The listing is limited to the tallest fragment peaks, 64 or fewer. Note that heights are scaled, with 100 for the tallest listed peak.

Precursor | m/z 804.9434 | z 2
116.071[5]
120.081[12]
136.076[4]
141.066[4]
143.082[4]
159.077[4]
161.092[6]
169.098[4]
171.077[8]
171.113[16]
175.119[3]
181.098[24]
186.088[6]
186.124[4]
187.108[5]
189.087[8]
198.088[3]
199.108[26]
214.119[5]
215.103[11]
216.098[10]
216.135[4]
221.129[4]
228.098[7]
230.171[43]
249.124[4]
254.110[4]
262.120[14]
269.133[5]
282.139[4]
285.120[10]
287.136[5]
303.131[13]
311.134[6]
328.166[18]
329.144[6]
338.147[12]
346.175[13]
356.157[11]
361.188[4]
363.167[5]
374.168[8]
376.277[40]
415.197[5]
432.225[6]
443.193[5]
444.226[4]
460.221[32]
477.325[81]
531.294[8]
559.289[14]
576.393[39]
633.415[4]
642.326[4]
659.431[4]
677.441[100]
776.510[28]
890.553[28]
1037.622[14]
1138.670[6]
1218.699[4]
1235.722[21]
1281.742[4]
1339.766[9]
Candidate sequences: {"STGGAPTFNVTVTK(tmt)": "99%"}
Matched intensity: 83% | Backbone bonds with an ion: 11 of 13 | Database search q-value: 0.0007 | From protein: Profilin-1 (PFN1, P07737) | Organism: Homo sapiens | Observed mass: 1607.872 Da | Residues the ladder does not order: S1-T2
Peak identities:
m/z 376.277: y1
m/z 477.325: y2
m/z 576.393: y3
m/z 677.441: y4
m/z 776.510: y5
m/z 890.553: y6
m/z 1037.622: y7
m/z 1138.670: y8
m/z 1235.722: y9
m/z 189.087: b2
m/z 303.131: b4
m/z 374.168: b5
m/z 659.431: y4-H2O
m/z 1218.699: y9-NH3
m/z 171.077: b2-H2O
m/z 228.098: b3-H2O
m/z 285.120: b4-H2O
m/z 356.157: b5-H2O
m/z 161.092: a2
m/z 346.175: a5
m/z 141.066: int. TG-H2O
m/z 159.077: int. TG
m/z 169.098: int. AP
m/z 171.113: int. PT-CO
m/z 181.098: int. PT-H2O
m/z 186.088: int. GGA
m/z 186.124: int. NV-CO
m/z 198.088: int. TGG-H2O
m/z 199.108: int. PT
m/z 214.119: int. NV
m/z 216.098: int. TGG
m/z 221.129: int. TF-CO
m/z 249.124: int. TF
m/z 262.120: int. FN
m/z 287.136: int. TGGA
m/z 361.188: int. FNV
m/z 363.167: int. TFN
m/z 460.221: int. PTFN
m/z 559.289: int. PTFNV
m/z 120.081: F immonium
m/z 230.171: whole tag

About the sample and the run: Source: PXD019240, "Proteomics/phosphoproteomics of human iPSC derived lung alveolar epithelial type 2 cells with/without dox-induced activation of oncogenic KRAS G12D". Taxon: Homo sapiens. The sample: strain: iPSC line with NKX2-1 GFP and SFTPC tdTomato reporters; material: iPSC-derived alveolar epithelial type 2 cells; genotype: doxycycline-inducible KRAS G12D in AAVS1; extract: whole proteome; tmt mix: doxycycline vs vehicle. Proteolysis: trypsin. Spectra were acquired on Q Exactive HF-X. These are deconvoluted peaks, so an ion of higher charge, the precursor included, can appear at its 1+ m/z.